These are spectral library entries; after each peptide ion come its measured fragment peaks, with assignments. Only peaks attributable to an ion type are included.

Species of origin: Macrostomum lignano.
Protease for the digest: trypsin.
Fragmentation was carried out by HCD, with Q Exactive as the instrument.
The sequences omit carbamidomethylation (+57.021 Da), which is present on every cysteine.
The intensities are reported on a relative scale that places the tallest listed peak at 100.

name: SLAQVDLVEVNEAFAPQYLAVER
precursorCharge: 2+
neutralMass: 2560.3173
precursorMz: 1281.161
masses: [975.527, 175.119, 201.124, 173.129, 200.103, 1046.565, 400.219, 474.268, 272.160, 343.161, 414.199, 304.162, 727.400, 596.304, 1193.636, 499.288, 614.314, 403.231, 328.187, 1507.755, 1264.665, 587.352, 229.119, 482.259, 254.150, 481.277, 101.071, 709.388, 228.135, 382.209, 299.171, 313.188, 1606.830]
heights: [100, 58, 57, 53, 53, 52, 42, 40, 31, 26, 25, 25, 24, 24, 23, 23, 23, 22, 22, 21, 20, 17, 17, 15, 15, 14, 14, 14, 13, 12, 12, 11, 11]
annotation: ["y8", "y1", "b2", "a2", "internal AQ", "y9", "b4", "y4", "b3", "internal QVD", "internal AQVD", "y2", "b7", "b6-H2O", "y10", "b5", "b6", "y3", "internal VDL", "y13", "y11", "y5", "internal DL", "b5-NH3", "b3-H2O", "b5-H2O", "imm Q", "b7-H2O", "internal QV", "b4-H2O", "internal AQV", "internal LAQ", "y14"]
Posterior probability: 0.99